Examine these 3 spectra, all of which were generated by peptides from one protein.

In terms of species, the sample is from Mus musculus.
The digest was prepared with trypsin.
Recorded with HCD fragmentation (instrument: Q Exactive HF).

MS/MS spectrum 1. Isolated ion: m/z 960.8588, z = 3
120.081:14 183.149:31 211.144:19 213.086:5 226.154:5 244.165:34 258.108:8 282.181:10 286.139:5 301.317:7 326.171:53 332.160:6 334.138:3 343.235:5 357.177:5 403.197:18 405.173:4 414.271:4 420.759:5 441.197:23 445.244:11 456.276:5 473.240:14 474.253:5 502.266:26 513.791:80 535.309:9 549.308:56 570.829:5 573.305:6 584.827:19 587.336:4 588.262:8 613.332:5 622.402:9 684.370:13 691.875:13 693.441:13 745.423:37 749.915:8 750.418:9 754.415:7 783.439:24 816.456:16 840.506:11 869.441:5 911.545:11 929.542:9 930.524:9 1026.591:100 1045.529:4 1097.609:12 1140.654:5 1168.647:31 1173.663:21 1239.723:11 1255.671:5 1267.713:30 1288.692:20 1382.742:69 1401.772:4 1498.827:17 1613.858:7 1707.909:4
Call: PLARIAAFADAAVDPIDFPLAPAYAVPK (confidence 99%)
What each peak is: y2 244.17 | y3 343.24 | y4 414.27 | y7 745.42 | y8 816.46 | y9 929.54 | y11 1173.66 | y11^2 587.34 | y12 1288.69 | y13 1401.77 | y14 1498.83 | y14^2 749.92 | y15 1613.86 | b2 211.14 | b3 282.18 | b6 622.40 | b7 693.44 | b8 840.51 | b8^2 420.76 | b9 911.55 | b9^2 456.28 | b10^2 513.79 | b11 1097.61 | b11^2 549.31 | b12 1168.65 | b12^2 584.83 | b13 1267.71 | b14 1382.74 | b14^2 691.88 | b17 1707.91 | y2-H2O 226.15 | a2 183.15 | a12 1140.65 | a13 1239.72 | int DP 213.09 | int ADA 258.11 | int AVD 286.14 | int DPI 326.17 | int PAY 332.16 | int FAD 334.14 | int DAAV 357.18 | int APAY 403.20 | int DPID 441.20 | int PIDF 473.24 | int PAYAV 502.27 | int PLAPAY 613.33 | immonium F 120.08 | y14^2 iso1 750.42

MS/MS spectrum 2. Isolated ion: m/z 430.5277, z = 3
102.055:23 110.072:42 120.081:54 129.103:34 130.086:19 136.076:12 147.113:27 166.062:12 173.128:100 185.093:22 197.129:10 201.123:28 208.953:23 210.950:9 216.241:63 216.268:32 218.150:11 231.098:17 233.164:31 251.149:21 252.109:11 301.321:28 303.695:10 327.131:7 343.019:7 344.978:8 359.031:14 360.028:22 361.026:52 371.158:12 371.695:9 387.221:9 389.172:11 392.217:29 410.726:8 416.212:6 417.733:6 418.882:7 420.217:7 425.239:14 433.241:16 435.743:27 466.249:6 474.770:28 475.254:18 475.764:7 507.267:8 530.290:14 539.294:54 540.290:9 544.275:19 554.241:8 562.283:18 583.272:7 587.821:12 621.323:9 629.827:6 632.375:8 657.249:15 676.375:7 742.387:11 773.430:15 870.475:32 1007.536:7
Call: IHMGN(deam)CAENTAK (confidence 85%)
What each peak is: y1 147.11 | y2 218.15 | y4 433.24 | y5 562.28 | b2 251.15 | b5 554.24 | b6 657.25 | y1-H2O 129.10 | y1-NH3 130.09 | y2-NH3 201.12 | y4-NH3 416.21 | y5-H2O 544.28 | immonium E 102.06 | immonium H 110.07

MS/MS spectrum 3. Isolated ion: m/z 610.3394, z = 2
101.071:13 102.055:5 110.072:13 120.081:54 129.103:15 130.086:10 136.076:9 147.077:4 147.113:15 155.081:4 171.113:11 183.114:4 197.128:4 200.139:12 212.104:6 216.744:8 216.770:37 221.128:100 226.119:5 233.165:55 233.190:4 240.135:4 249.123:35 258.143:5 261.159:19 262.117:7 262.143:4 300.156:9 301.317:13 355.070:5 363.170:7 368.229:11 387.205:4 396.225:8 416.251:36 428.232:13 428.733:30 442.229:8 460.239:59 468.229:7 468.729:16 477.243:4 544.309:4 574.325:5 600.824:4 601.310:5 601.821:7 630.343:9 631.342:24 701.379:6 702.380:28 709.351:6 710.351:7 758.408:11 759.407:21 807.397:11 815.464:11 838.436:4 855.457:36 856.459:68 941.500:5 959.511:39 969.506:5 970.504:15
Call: FLGSLASQPATK (confidence 99%)
What each peak is: y1 147.11 | y4 416.25 | y5 544.31 | y6 631.34 | y7 702.38 | y8 815.46 | y10 959.51 | b2 261.16 | y1-H2O 129.10 | y1-NH3 130.09 | y10-H2O 941.50 | b4-H2O 387.21 | a2 233.17 | prec-NH3^2 601.82 | int LGS-H2O 240.14 | int LGS 258.14 | immonium Q 101.07 | immonium F 120.08

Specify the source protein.
Acetyl-CoA acetyltransferase, mitochondrial (Acat1, Q8QZT1).

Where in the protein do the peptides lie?
FLGSLASQPATK (52-63), IHMGNCAENTAK (188-199), PLARIAAFADAAVDPIDFPLAPAYAVPK (305-332).

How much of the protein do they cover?
52/424 residues (12%).